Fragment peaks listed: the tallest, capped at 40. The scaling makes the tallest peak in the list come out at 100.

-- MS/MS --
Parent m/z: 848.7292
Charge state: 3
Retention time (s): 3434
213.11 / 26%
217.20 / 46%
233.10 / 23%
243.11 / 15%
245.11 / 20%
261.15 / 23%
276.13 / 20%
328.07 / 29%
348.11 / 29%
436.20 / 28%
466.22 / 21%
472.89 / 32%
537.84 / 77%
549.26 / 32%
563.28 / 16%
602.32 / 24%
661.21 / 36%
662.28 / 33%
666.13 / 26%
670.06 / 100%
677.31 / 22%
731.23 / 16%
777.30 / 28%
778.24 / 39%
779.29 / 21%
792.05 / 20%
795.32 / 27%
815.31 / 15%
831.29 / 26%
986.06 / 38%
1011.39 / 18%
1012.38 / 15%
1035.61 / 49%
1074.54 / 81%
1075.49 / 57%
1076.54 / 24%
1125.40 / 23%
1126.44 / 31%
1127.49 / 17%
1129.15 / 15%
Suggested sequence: FQQGTAESLPFPDDSFDIITC[Carbamidomethyl]R (90%)
Modifications: carbamidomethylation on C21; Calculated monoisotopic mass: 2543.1639 Da; Mass error: +0.8 ppm; Bond coverage: 9 of 21; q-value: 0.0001; Protein: Uncharacterized methyltransferase YcgJ (ycgJ, O31474); Residues: 89-110; Observed mass: 2543.166 Da; Order not fixed by the main ion series: F1-Q2, Q3-L9, P10-F11, P12-D13, S15-F16, T20-R22
Assigned peaks:
276.13  b2
436.20  y3
549.26  y4
662.28  y5
670.06  y11(2+)
777.30  y6
792.05  y13(2+)
831.29  b8-18
1011.39  y8
1126.44  y9
1127.49  y9 isotope

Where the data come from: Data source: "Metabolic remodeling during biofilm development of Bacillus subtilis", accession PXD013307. Species of origin: Bacillus subtilis subsp. subtilis NCIB 3610 = ATCC 6051 = DSM 10. Proteins were digested with trypsin. Peptides were fragmented with HCD. The fragment scans are low resolution (about ±0.5 m/z).